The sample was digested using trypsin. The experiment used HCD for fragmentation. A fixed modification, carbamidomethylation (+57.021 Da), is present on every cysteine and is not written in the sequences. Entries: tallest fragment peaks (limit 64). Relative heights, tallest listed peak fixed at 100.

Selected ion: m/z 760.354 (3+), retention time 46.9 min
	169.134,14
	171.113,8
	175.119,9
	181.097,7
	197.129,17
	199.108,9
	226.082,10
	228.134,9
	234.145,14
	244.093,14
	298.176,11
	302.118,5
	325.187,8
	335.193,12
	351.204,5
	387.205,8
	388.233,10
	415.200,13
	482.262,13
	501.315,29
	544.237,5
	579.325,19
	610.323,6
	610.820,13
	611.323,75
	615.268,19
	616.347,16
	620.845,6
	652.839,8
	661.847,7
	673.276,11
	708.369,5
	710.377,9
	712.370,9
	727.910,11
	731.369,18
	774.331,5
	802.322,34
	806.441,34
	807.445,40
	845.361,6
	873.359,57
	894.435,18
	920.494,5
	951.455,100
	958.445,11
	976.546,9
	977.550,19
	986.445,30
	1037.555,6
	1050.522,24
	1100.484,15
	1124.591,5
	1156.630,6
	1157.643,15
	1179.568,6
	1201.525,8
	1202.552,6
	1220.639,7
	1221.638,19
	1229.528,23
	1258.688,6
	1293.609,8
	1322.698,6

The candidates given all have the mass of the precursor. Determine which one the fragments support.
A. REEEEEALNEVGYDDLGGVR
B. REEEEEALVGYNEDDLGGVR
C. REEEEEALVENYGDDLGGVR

Answer: A
The b and y ion matches total 18 for A, 12 for B and 13 for C.

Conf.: 0.99
Annotated peaks: 175.119 y(1); 388.233 y(4); 501.315 y(5); 616.347 y(6); 731.369 y(7); 894.435 y(8); 951.455 y(9); 1050.522 y(10); 1179.568 y(11); 1293.609 y(12); 544.237 b(4); 673.276 b(5); 802.322 b(6); 873.359 b(7); 986.445 b(8); 1100.484 b(9); 1229.528 b(10); 615.268 b(10)²⁺; 774.331 a(6); 845.361 a(7); 958.445 a(8); 171.113 int. LG; 226.082 int. NE-H2O; 228.134 int. LN; 244.093 int. NE
Another precursor seems to contribute: VPTPM[+15.9949]GLPVQFTSK, 2+, precursor 759.41. Ions: 197.129 b(2); 234.145 y(2); 298.176 b(3); 335.193 y(3); 482.262 y(4); 610.323 y(5); 712.370 b(7); 806.441 y(7); 976.546 y(9); 1220.639 y(11)